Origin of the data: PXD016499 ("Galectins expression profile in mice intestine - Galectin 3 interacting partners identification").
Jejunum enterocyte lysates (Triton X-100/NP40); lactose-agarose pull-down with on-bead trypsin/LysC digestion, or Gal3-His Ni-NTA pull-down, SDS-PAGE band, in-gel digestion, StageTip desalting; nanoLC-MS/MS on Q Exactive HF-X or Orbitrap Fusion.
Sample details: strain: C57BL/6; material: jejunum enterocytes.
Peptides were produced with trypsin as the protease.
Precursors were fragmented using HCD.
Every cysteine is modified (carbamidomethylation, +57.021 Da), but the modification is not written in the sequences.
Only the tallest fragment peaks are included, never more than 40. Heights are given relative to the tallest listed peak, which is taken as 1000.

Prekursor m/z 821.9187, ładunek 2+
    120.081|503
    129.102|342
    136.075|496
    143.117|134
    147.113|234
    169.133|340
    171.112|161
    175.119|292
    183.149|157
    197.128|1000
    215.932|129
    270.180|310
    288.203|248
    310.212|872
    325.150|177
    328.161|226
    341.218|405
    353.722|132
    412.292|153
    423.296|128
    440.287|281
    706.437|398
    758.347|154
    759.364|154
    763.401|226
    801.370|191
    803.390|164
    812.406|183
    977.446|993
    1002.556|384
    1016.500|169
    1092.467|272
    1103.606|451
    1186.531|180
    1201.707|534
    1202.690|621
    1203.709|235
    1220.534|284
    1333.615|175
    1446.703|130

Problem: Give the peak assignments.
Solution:
175.119: y1+ +R
977.446: y7+
1092.467: y8+ +D
1220.534: y9+ +Q
1333.615: y10+ +L
1446.703: y11+ +L
759.364: y12++ +A
197.128: b2+ +(+26)-VA
310.212: b3+ +L
423.296: b4+ +L
169.133: a2+
120.081: immonium F
136.075: immonium Y

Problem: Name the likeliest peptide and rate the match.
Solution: (+26)-VALLQDPEFYEHR
Probability correct: 85%
Runners-up: anything else [15%]

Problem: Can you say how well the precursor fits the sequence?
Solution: The calculated m/z equals 821.9148; accordingly, the error equals +4.7 ppm.

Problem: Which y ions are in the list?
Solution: y1, y7, y8, y9, y10, y11 and y12.

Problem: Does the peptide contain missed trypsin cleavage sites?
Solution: No missed sites.

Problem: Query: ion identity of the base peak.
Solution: Peak at m/z 197.128, assigned b2+: the first 2 residues (VA), charge 1+.